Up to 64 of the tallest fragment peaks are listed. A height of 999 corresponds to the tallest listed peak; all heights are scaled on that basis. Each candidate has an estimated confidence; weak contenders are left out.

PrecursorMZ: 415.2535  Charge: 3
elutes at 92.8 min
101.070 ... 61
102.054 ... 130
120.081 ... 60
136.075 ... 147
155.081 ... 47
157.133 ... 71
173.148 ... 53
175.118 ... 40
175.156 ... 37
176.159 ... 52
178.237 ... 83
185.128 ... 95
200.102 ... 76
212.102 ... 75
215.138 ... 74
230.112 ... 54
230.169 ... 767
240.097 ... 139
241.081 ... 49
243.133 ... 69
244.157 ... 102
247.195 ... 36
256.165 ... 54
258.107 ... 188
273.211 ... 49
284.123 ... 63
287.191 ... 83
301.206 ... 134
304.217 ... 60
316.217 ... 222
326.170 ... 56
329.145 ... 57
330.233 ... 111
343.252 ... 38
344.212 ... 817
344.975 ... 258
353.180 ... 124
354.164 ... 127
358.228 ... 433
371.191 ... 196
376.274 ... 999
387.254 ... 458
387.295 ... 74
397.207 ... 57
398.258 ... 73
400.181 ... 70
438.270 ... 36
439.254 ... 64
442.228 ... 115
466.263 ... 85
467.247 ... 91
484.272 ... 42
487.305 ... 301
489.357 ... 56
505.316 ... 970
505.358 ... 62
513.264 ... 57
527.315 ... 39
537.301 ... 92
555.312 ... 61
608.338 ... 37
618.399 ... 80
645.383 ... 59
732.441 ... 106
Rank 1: QEILAALEK[+229.1629] [0.99]
PTMs: a TMT 6/10/11-plex tag on K9
Elemental formula: C53[13C]4H99N12[15N]O17
Calculated monoisotopic mass: 1242.7386 Da
Mass error: +0.0 ppm
Matched intensity: 54%
Cleavages seen: 7 of 8
Source protein: Prosaposin (PSAP, A0ABI7YHN0)
Residues: 477-485
Taxon: Felis catus
Precursor neutral mass: 1242.739 Da
Annotated peaks:
101.070 → a1
102.054 → immonium E
157.133 → int LA-CO
185.128 → int LA
215.138 → int EI-CO
230.112 → a2
230.169 → whole tag
240.097 → b2-H2O
241.081 → b2-NH3
243.133 → int EI
244.157 → y2-H2O²⁺
256.165 → int LAA
258.107 → b2
353.180 → b3-H2O
354.164 → b3-NH3
371.191 → b3
376.274 → y1
466.263 → b4-H2O
467.247 → b4-NH3
484.272 → b4
487.305 → y2-H2O
505.316 → y2
527.315 → a5
537.301 → b5-H2O
555.312 → b5
608.338 → b6-H2O
618.399 → y3

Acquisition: The biological source of the sample is Felis catus. Conditions of this sample: material: kidney cortex. Protease for the digest: trypsin. Which instrument? Orbitrap Fusion Lumos.